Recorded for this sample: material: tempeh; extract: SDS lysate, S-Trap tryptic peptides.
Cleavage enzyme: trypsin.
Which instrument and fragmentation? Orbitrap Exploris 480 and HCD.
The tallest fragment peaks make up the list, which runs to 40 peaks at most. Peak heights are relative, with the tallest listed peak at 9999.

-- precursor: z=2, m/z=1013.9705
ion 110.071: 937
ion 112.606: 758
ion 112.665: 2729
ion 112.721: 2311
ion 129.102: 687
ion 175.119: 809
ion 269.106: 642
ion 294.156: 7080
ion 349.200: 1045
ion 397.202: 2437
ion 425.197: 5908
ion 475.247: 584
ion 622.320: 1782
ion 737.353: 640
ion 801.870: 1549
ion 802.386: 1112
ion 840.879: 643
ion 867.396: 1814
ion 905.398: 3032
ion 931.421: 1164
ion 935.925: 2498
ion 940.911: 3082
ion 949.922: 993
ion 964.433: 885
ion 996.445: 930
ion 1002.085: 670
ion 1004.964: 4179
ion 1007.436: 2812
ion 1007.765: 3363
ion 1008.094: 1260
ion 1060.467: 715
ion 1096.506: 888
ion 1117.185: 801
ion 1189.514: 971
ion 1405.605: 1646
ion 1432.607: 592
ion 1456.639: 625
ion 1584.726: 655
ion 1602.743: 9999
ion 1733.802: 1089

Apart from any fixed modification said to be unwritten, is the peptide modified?
No modification to report.

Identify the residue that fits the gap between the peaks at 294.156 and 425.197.
The gap amounts to 131.041; the matching residue is methionine (M) at residue mass 131.040.

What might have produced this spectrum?
VGHMPSTKEEGHDFQEAK (confident)

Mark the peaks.
immonium H at 110.071, a2 at 129.102, HM internal at 269.106, b3 at 294.156, a4 at 397.202, b4 at 425.197, y4 at 475.247, y5 at 622.320, y6 at 737.353, y14 2+ at 801.870, b15 2+ at 840.879, y15 2+ at 867.396, b16 2+ at 905.398, y8 at 931.421, y16 2+ at 935.925, b17 2+ at 940.911, y17 2+ at 964.433, p-H2O 2+ at 1004.964, y9 at 1060.467, b10 at 1096.506, y10 at 1189.514, b13 at 1405.605, y14-H2O at 1584.726, y14 at 1602.743, y15 at 1733.802